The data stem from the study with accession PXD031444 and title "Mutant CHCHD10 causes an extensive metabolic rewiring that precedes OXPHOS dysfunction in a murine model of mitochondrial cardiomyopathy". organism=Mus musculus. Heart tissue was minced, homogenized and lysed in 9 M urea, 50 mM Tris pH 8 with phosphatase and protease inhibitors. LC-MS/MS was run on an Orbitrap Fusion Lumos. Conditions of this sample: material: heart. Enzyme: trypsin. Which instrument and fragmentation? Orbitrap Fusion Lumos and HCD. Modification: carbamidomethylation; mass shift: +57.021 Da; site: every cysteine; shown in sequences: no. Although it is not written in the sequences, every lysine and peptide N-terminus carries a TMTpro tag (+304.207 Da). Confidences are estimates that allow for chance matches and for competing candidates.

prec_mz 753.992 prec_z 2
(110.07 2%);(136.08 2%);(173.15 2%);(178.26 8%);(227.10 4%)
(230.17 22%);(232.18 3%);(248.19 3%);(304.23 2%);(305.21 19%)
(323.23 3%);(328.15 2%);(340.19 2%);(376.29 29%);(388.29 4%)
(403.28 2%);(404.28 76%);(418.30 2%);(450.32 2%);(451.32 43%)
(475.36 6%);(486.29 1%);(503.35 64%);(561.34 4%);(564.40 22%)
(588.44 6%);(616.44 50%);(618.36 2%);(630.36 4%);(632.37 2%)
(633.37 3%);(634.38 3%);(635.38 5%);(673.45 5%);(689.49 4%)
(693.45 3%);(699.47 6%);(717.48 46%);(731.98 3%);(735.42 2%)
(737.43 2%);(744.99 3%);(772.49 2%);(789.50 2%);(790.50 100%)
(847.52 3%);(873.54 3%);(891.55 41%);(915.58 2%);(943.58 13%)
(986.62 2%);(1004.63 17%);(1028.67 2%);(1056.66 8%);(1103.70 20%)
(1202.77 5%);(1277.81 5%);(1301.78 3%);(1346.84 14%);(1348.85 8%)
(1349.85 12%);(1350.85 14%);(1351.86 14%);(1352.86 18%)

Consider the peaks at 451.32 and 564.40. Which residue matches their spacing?
Spacing 113.08 -> leucine or isoleucine (L/I), residue mass 113.08.

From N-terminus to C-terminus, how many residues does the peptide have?
8 residues in total.

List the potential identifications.
VVITPEIK
P(correct): 99%

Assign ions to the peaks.
227.10: PE internal, 305.21: cleaved tag, 328.15: TPE internal, 340.19: PEI internal, 376.29: a1, 404.28: b1, 451.32: y1, 475.36: a2, 503.35: b2, 564.40: y2, 588.44: a3, 616.44: b3, 689.49: a4, 693.45: y3, 699.47: b4-18, 717.48: b4, 744.99: prec-18^2, 772.49: y4-18, 790.50: y4, 873.54: y5-18, 891.55: y5, 915.58: a6, 943.58: b6, 986.62: y6-18, 1004.63: y6, 1028.67: a7, 1056.66: b7, 1103.70: y7

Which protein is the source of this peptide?
Myomesin-1 (Myom1, Q62234), residues 408 to 415.

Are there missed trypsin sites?
There are none.

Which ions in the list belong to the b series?
b1, b2, b3, b4, b6 and b7.